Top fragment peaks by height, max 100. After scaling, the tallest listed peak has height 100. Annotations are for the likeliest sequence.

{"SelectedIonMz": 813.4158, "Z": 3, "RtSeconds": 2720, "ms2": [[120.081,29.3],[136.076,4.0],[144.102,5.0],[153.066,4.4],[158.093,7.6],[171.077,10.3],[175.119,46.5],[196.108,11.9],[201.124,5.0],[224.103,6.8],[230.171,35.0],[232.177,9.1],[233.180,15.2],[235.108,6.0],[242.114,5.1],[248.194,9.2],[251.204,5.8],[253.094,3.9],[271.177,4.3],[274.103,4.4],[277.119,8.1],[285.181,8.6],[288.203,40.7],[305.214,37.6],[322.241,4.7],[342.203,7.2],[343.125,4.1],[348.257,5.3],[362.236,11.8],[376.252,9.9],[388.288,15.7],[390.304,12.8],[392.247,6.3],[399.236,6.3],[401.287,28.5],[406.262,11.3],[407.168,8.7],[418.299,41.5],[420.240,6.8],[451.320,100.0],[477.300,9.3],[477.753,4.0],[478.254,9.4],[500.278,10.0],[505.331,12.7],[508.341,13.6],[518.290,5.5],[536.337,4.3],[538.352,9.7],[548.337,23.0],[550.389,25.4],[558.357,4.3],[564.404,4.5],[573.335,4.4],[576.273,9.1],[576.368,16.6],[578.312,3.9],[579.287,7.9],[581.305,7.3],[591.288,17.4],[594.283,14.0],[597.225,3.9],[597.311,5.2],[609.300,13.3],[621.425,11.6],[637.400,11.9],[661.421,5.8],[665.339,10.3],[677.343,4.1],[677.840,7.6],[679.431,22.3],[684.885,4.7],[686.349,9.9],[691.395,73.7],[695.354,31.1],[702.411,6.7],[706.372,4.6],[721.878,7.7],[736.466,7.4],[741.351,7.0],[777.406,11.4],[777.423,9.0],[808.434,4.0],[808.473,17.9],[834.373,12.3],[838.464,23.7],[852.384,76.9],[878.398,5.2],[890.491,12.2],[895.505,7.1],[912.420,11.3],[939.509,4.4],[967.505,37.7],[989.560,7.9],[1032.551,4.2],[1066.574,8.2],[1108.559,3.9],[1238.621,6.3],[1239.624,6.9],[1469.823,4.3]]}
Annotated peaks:
120.08,immonium F
274.10,internal SAD
305.21,cleaved tag
390.30,a1
418.30,b1
451.32,y1
505.33,b2
550.39,y2
558.36,b3-H2O
576.37,b3
661.42,y3-H2O
679.43,y3
691.40,b4
808.47,y4
838.46,b5
895.51,y5
939.51,a6
967.51,b6
1066.57,b7
1238.62,b9
1239.62,b9 13C
First choice: [TMTpro]-ISADFEVGDSM[Oxidation]ASEEVK[TMTpro]
Reliability: 0.99
Molecular formula: C92[13C]14H170N20[15N]4O38S
Precursor mass error: +3.1 ppm
Bond coverage: 13 of 16
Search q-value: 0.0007
Protein match: Conserved oligomeric Golgi complex subunit 4 (Cog4, A6IZ72)
Location: 377-393
Species: Rattus norvegicus

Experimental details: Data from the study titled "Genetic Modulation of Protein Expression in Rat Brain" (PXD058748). The origin of the sample is Rattus norvegicus. Sample conditions: material: whole brain. Digestion was done with trypsin. Data were collected with HCD fragmentation on Orbitrap Fusion.